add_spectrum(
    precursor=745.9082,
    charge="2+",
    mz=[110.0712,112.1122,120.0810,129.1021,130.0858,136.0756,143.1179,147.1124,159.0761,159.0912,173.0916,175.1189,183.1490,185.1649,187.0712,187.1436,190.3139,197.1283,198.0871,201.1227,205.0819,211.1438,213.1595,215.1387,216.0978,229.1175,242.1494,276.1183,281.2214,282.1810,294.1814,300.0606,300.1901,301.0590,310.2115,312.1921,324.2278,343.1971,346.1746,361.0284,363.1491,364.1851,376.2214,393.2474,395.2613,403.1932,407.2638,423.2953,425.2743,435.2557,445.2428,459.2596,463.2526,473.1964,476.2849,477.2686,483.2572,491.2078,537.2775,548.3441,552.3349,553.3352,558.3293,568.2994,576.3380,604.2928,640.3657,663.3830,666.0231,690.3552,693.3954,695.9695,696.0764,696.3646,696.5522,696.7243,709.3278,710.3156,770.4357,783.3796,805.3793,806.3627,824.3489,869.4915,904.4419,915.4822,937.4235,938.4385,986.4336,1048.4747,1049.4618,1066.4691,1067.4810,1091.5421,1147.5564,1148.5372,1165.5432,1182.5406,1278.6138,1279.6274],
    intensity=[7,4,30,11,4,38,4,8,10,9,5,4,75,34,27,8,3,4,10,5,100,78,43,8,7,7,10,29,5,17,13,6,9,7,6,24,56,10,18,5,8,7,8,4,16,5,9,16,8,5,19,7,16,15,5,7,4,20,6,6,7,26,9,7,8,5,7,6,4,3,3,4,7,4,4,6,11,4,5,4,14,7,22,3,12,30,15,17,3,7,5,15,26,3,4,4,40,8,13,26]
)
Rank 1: VLYSLPITIQSAE[+57.0215]
Confidence: strong
PTMs: carbamidomethylation on E13
Monoisotopic mass: 1489.8028 Da
Backbone bonds with an ion: 9 of 12
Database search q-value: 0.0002
Measured neutral mass: 1489.802 Da
Residues whose order the peaks leave open: V1-L2, P6-T8
Ions assigned: {"imm. Y": 136.08, "a2": 185.16, "y1-H2O": 187.07, "y1": 205.08, "b2": 213.16, "y2": 276.12, "internal-PIT-H2O": 294.18, "internal-PIT": 312.19, "internal-LPI": 324.23, "internal-TIQ": 343.20, "internal-LYS-H2O": 346.17, "y3": 363.15, "internal-LYS": 364.19, "b3": 376.22, "internal-LPIT": 425.27, "a4": 435.26, "b4-H2O": 445.24, "b4": 463.25, "y4-H2O": 473.20, "internal-LYSL": 477.27, "y4": 491.21, "a5": 548.34, "internal-PITIQ": 553.34, "b5-H2O": 558.33, "b5": 576.34, "y5": 604.29, "internal-PITIQS": 640.37, "y8": 915.48}

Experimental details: The sample material stems from Flavobacterium johnsoniae. Cells cross-linked with DSSO, lysed in DDM, anti-GFP agarose pull-down, short SDS-PAGE stacking, in-gel trypsin digest; nanoLC C18 50 cm, Q Exactive Plus, data-dependent top-10 HCD, label-free quantification. Sample details: strain: CJ1827 (streptomycin-resistant derivative of ATCC 17061); material: cell lysate; medium: Casitone Yeast Extract (CYE); extract: anti-GFP co-immunoprecipitation after DSSO cross-linking. Enzyme used for proteolysis: trypsin. Instrument of acquisition: Q Exactive Plus. Processing: isotope clusters collapsed and converted to charge 1; other peaks left as measured.